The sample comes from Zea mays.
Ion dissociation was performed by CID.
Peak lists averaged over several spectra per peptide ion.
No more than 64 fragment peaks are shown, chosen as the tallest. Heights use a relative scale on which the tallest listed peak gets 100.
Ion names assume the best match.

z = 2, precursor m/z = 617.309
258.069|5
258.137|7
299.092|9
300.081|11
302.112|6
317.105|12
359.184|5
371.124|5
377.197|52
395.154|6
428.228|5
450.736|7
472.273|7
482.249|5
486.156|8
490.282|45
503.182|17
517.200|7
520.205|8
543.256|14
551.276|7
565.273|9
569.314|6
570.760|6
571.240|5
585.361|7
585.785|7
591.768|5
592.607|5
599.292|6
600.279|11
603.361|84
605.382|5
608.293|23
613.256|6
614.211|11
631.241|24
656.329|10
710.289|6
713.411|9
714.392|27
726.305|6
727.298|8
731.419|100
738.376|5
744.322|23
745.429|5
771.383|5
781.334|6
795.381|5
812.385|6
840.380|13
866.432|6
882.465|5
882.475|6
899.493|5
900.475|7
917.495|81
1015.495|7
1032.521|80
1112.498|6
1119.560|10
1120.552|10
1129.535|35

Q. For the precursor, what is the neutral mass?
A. 1232.603 Da, the result of (m/z minus 1.00728) times 2.

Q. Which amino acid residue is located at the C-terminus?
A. Lysine, i.e. K.

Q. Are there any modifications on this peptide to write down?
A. No.

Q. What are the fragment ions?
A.
258.14,y2-H2O
299.09,b3-H2O
300.08,b3-NH3
302.11,DW internal
317.11,b3
359.18,y3-H2O
377.20,y3
428.23,WQL internal
450.74,y7-NH3^2+
472.27,y4-H2O
486.16,b4-NH3
490.28,y4
503.18,b4
517.20,SDWQ internal
543.26,DWQL internal
551.28,y9-H2O^2+
585.36,y5-H2O
603.36,y5
608.29,parent-H2O^2+
614.21,b5-NH3
631.24,b5
713.41,y6-H2O
714.39,y6-NH3
726.31,b6-H2O
727.30,b6-NH3
731.42,y6
744.32,b6
840.38,b7-NH3
899.49,y7-H2O
900.48,y7-NH3
917.50,y7
1015.50,y8-NH3
1032.52,y8
1119.56,y9
1120.55,y9 isotope

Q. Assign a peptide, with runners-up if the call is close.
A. NSDWQLLTEK
Certainty: very high

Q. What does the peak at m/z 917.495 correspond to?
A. The peak at m/z 917.495 is assigned to y7, which represents the last 7 residues (WQLLTEK), charge 1+.